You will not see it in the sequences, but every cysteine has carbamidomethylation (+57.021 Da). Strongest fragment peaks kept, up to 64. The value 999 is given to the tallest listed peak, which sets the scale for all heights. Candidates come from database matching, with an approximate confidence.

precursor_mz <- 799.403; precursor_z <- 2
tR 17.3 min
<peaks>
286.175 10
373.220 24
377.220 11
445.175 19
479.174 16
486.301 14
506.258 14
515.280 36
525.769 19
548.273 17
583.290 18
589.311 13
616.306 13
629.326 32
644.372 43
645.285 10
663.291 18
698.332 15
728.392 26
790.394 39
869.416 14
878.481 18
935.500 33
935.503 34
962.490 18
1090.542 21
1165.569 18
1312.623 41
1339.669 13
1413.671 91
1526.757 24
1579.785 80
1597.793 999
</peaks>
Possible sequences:
- ALTFDDGPHGTLTPR (confidence 0.99)
Elemental formula: C70H108N20O23 | Bonds covered: 10 of 14 | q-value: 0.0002 | Measured neutral mass: 1596.791 Da
Matched peaks: b_3 = 286.175, y_3 = 373.220, internal-TFDD = 479.174, y_4 = 486.301, y_10 2+ = 525.769, b_5 = 548.273, y_6 = 644.372, b_6-H2O = 645.285, b_6 = 663.291, y_13-H2O 2+ = 698.332, precursor-H2O 2+ = 790.394, y_8 = 878.481, y_9 = 935.503, y_11 = 1165.569, y_12 = 1312.623, y_13 = 1413.671, y_14 = 1526.757, precursor = 1597.793

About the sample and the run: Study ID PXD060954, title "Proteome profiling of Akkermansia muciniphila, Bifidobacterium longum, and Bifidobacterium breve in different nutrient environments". Source organism: Akkermansia muciniphila ATCC BAA-835. Cell pellets lysed in 8 M urea, reduced, FASP alkylation and trypsin digestion, C18 ZipTip desalting; nanoElute C18 (25 cm Aurora) separation on a timsTOF Pro in positive DDA-PASEF mode; spectral counting (NSAF) quantification. Experimental condition: strain: ATCC BAA-835; treatment: monoculture; medium: BHI base medium; material: cell pellet; time: 24 h. The protease used was trypsin. Instrument: timsTOF Pro.